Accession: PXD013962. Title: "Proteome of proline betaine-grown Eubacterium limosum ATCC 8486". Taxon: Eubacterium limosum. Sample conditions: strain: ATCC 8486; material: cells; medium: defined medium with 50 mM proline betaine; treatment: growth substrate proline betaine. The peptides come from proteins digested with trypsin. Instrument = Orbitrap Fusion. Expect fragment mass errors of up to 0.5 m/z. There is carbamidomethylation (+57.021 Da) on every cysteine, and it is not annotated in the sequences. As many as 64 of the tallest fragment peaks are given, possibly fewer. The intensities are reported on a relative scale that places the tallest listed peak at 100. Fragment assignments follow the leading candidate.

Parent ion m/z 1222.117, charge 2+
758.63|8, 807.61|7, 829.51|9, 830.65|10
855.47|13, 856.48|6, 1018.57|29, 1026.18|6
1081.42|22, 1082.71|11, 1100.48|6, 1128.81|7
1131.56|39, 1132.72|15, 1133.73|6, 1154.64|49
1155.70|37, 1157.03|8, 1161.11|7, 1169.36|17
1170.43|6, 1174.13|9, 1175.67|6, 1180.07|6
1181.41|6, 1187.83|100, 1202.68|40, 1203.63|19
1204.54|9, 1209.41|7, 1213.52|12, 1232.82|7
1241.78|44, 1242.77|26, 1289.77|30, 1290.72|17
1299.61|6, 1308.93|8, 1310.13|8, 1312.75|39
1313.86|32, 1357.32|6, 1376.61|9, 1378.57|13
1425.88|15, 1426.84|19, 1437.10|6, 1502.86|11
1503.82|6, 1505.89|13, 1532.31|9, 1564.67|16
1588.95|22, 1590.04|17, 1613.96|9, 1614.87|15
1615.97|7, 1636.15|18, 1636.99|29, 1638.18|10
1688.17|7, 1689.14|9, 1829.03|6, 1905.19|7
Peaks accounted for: y12 = 1154.64, y13 = 1241.78, b11 = 1202.68, y14 = 1312.75, b10 = 1131.56, y12 iso1 = 1155.70, y14 iso1 = 1313.86, b12 = 1289.77, b9 = 1018.57, y13 iso1 = 1242.77, y16 = 1588.95, b11 iso1 = 1203.63, b12 iso1 = 1290.72, y16 iso1 = 1590.04, b15 = 1614.87, b10 iso1 = 1132.72, y15 = 1425.88, b8 = 855.47, prec-H2O^2 = 1213.52, y9 = 829.51, y8 = 758.63, b15 iso1 = 1615.97, b8 iso1 = 856.48
Suggested sequence: MGHVDSEVYLASPEVAAASAILGR [probable]
PTMs: none; Calculated mass: 2442.2213 Da; Cleavages seen: 7 of 23; Residues whose order the peaks leave open: M1-V8, P13-V15, A17-R24